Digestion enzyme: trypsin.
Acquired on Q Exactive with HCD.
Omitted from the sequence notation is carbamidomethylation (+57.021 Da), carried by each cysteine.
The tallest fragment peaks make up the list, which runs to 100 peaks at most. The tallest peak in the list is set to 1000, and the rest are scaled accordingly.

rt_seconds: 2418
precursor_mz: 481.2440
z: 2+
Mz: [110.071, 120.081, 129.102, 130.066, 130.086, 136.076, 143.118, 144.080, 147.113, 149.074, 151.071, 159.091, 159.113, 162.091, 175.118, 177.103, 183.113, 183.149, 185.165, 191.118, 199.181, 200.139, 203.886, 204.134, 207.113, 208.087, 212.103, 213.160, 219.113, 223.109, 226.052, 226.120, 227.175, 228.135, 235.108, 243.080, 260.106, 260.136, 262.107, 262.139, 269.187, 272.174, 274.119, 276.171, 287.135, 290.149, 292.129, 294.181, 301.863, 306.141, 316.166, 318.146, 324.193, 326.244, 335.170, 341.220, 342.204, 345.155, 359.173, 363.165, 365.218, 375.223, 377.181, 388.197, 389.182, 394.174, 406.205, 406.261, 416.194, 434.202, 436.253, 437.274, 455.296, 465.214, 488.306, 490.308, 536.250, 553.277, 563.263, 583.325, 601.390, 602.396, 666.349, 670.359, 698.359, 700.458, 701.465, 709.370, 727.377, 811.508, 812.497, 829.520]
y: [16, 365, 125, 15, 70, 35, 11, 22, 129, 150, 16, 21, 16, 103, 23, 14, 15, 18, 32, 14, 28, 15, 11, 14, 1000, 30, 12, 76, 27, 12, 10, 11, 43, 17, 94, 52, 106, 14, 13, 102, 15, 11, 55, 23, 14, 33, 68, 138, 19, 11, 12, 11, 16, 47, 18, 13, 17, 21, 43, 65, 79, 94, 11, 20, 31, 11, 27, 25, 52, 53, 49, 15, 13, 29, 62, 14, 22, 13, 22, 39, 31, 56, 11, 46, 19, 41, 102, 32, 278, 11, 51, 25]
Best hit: SFGSFAAFK (firm, 99%)
Modifications: none
Molecular formula: C47H64N10O12
Precursor error: +3.0 ppm
Explained intensity: 56%
Bond coverage: 7 of 8
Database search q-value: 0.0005
Order not fixed by the main ion series: S1-F2
Annotation: {"120.081": "imm F", "129.102": "y1-H2O", "130.086": "y1-NH3", "147.113": "y1", "191.118": "internal FA-CO", "207.113": "a2", "219.113": "internal FA", "235.108": "b2", "274.119": "b3-H2O", "276.171": "y2-H2O", "290.149": "internal FAA", "292.129": "b3", "294.181": "y2", "363.165": "internal GSFA", "365.218": "y3", "377.181": "internal SFAA", "436.253": "y4", "583.325": "y5", "670.359": "y6", "709.370": "y7-H2O", "727.377": "y7"}